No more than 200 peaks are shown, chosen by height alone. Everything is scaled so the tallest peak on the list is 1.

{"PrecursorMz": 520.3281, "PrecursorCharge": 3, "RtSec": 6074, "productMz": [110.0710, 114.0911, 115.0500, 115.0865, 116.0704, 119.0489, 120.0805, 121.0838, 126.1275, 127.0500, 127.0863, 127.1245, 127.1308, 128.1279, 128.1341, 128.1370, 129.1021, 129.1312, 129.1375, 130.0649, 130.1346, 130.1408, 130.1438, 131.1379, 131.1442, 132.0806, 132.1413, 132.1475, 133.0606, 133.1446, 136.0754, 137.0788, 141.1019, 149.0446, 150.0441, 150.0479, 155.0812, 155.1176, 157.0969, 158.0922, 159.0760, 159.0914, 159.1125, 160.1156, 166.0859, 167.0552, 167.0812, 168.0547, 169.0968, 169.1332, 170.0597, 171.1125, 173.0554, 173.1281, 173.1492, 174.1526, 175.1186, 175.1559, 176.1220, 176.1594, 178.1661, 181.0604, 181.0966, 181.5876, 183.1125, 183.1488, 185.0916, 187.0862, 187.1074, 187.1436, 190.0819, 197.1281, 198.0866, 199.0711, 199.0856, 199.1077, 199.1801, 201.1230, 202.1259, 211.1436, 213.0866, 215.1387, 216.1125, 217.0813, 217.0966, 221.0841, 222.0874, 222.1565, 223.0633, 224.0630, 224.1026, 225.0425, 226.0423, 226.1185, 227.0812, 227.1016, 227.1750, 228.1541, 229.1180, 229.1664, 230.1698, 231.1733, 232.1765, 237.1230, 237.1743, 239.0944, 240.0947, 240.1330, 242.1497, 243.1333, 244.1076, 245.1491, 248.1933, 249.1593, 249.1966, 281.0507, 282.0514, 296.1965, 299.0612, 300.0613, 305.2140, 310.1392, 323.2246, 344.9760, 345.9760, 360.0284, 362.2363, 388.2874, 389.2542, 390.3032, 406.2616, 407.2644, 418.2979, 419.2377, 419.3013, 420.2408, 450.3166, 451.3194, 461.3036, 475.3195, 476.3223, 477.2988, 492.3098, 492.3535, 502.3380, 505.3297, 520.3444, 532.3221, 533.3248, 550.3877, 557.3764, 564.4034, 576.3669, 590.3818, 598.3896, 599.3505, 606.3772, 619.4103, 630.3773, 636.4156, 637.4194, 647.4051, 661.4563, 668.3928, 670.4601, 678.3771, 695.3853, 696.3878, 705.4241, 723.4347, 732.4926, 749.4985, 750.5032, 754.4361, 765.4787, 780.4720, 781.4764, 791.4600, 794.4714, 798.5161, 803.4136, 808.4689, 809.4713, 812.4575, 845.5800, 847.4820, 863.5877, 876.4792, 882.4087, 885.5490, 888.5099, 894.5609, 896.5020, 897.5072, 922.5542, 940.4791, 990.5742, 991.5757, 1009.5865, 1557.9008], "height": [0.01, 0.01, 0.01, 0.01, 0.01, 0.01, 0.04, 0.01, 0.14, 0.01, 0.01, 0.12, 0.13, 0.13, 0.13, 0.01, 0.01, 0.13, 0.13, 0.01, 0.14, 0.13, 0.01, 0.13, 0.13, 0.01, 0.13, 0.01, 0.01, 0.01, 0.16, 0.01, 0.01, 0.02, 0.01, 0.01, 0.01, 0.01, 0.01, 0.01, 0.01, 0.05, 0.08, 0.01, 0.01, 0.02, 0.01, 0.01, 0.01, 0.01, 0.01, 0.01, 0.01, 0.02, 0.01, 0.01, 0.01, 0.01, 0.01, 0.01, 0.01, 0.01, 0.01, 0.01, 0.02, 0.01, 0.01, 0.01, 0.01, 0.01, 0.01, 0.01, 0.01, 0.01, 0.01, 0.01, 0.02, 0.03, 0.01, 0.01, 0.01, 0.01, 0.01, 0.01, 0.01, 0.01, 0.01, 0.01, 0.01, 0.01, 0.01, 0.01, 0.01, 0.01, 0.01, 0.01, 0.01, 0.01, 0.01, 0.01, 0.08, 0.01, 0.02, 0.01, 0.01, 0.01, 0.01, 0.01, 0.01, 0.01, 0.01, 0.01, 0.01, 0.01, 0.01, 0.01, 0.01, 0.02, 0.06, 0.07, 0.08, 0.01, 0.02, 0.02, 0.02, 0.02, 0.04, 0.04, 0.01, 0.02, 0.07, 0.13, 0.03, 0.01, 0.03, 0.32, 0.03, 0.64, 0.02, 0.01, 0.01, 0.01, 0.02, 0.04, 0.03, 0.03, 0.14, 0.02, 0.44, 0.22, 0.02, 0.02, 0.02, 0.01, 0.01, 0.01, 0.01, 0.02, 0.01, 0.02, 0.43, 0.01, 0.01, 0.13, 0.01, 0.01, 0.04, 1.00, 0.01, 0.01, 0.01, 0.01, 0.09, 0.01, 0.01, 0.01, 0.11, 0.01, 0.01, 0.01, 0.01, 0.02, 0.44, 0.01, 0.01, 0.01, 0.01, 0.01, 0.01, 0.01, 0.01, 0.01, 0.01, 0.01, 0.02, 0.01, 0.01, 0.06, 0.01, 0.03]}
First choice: [TMTpro]-N[Deamidated]LYIISVK[TMTpro] (very strong)
Mods: a TMTpro tag on the N-terminus, deamidation on N1 and a TMTpro tag on K8 | Chemical formula: C61[13C]14H125N11[15N]4O19 | Error: -0.2 ppm | Intensity explained: 77% | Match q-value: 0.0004 | From protein: Large ribosomal subunit protein uL14 (Rpl23, P62830) | Protein's organism: Mus musculus | Observed mass: 1557.962 Da | Residues the ladder does not order: none
What each peak is: 451.3194 [y1]; 550.3877 [y2]; 637.4194 [y3]; 750.5032 [y4]; 863.5877 [y5]; 420.2408 [b1]; 533.3248 [b2]; 696.3878 [b3]; 809.4713 [b4]; 922.5542 [b5]; 1009.5865 [b6]; 619.4103 [y3-H2O]; 732.4926 [y4-H2O]; 845.5800 [y5-H2O]; 678.3771 [b3-H2O]; 791.4600 [b4-H2O]; 991.5757 [b6-H2O]; 505.3297 [a2]; 668.3928 [a3]; 781.4764 [a4]; 894.5609 [a5]; 159.1125 [internal SV-CO]; 169.0968 [internal SV-H2O]; 173.1281 [internal IS-CO]; 183.1125 [internal IS-H2O]; 187.1074 [internal SV]; 199.1801 [internal II-CO]; 201.1230 [internal IS]; 227.1750 [internal II]; 136.0754 [Imm-Y]; 305.2140 [cleaved tag]; 126.1275 [tag reporter]; 127.1245 [tag reporter]; 127.1308 [tag reporter]; 128.1279 [tag reporter]; 128.1341 [tag reporter]; 128.1370 [tag reporter]; 129.1312 [tag reporter]; 129.1375 [tag reporter]; 130.1346 [tag reporter]; 130.1408 [tag reporter]; 130.1438 [tag reporter]; 131.1379 [tag reporter]; 131.1442 [tag reporter]; 132.1413 [tag reporter]; 132.1475 [tag reporter]; 133.1446 [tag reporter]; 137.0788 [Imm-Y 13C]; 160.1156 [internal SV-CO 13C]; 202.1259 [internal IS 13C]

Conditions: Material from Mus musculus was analysed. The proteins had been digested by trypsin. The mass spectrometer was Orbitrap Fusion Lumos.